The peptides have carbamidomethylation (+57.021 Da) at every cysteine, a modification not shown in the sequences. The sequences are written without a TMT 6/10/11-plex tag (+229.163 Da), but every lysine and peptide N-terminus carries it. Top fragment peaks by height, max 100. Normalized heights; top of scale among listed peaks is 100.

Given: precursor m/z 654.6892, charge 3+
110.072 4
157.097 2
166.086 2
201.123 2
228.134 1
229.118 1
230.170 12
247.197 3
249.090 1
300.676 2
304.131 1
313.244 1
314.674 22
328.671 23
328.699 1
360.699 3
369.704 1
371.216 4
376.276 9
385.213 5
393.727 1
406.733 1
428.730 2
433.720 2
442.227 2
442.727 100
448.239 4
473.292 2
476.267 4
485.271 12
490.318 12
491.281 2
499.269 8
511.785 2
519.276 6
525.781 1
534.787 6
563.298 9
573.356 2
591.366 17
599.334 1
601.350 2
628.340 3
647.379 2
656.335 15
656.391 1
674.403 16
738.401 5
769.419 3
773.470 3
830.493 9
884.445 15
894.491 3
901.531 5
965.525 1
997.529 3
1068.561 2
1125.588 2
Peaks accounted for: 376.28 y1, 490.32 y2, 591.37 y3, 738.40 y4, 369.70 y4^2, 894.49 y6, 965.53 y7, 448.24 b1, 519.28 b2, 656.34 b3, 328.67 b3^2, 769.42 b4, 385.21 b4^2, 884.45 b5, 442.73 b5^2, 997.53 b6, 499.27 b6^2, 1068.56 b7, 534.79 b7^2, 1125.59 b8, 563.30 b8^2, 473.29 y2-NH3, 573.36 y3-H2O, 674.40 y4-CH4SO, 360.70 y4-H2O^2, 773.47 y5-CH4SO, 830.49 y6-CH4SO, 901.53 y7-CH4SO, 433.72 b5-H2O^2, 525.78 b7-H2O^2, 491.28 a2, 628.34 a3, 157.10 GV internal, 201.12 LD-CO internal, 228.13 AGV internal, 229.12 LD internal, 249.09 M[+15.9949]T internal, 304.13 GVM[+15.9949] internal, 110.07 imm. H, 230.17 tag ion
Best hit: W[+31.9898]AHLDIAGVM[+15.9949]TNK - 90%
Molecular formula: C81[13C]8H142N20[15N]2O25S | Backbone bonds with an ion: 12 of 12 | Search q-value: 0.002 | Stretches of unproven order: none

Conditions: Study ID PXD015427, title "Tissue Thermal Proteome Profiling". The sample derives from Rattus norvegicus. enzyme=trypsin. Spectra were acquired by HCD fragmentation; the instrument was Q Exactive.